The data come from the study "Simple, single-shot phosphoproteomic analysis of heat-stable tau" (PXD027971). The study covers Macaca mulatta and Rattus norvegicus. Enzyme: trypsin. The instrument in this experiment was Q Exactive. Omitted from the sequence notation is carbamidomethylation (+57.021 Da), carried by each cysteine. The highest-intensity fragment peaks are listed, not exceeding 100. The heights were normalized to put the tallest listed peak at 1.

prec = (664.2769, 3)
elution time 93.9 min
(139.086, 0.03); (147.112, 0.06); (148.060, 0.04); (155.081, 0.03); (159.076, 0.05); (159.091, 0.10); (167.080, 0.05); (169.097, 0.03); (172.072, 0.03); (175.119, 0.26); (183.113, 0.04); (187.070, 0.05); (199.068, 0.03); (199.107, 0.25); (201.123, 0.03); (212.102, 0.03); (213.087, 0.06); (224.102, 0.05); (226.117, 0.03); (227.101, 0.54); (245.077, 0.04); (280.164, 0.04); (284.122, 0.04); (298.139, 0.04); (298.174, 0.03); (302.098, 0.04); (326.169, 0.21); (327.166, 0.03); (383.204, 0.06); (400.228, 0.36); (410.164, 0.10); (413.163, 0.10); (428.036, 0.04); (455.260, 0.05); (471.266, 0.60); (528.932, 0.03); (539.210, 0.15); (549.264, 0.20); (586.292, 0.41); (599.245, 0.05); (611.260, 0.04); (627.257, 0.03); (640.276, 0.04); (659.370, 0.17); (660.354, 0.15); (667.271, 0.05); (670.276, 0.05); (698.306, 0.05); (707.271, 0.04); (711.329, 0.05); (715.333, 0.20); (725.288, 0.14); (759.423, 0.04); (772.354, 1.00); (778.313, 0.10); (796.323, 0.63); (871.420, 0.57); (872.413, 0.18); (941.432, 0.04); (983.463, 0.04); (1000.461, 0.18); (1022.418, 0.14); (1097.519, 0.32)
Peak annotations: 175.119 [y1 +R] | 400.228 [y3 +PQ] | 471.266 [y4 +A] | 586.292 [y5 +D] | 715.333 [y6 +E] | 772.354 [y7 +G] | 871.420 [y8 +V] | 1000.461 [y9 +E] | 1097.519 [y10 +P] | 549.264 [y10++] | 383.204 [y3-NH3] | 698.306 [y6-NH3] | 224.102 [b3-H3PO4] | 410.164 [b5-H3PO4] | 539.210 [b6-H3PO4] | 725.288 [b7-H3PO4] | 796.323 [b8-H3PO4] | 1022.418 [b10-H3PO4] | 155.081 [int PG] | 159.076 [int GE-CO] | 169.097 [int AP] | 187.070 [int GE] | 199.107 [int PE-CO] | 226.117 [int PQ] | 227.101 [int PE] | 245.077 [int ED] | 284.122 [int PGE] | 298.139 [int APE] | 302.098 [int GED] | 326.169 [int PEV] | 413.163 [int PGEE] | 599.245 [int PGEEW] | 627.257 [int PEVGED] | 670.276 [int PGEEWA] | 159.091 [imm. W]
Best match: GS(ph)PGEEWAPEVGEDAPQR
Conf.: 99%
Modifications: phosphorylation on S2 | Chemical formula: C81H120N23O34P | Calculated mass: 1989.8106 Da | Precursor error: -0.9 ppm | Cleavages seen: 9 of 17 | From protein: Formin-2 (FMN2, A0A5F7ZP55) | Residues: 509-526 | Measured neutral mass: 1989.809 Da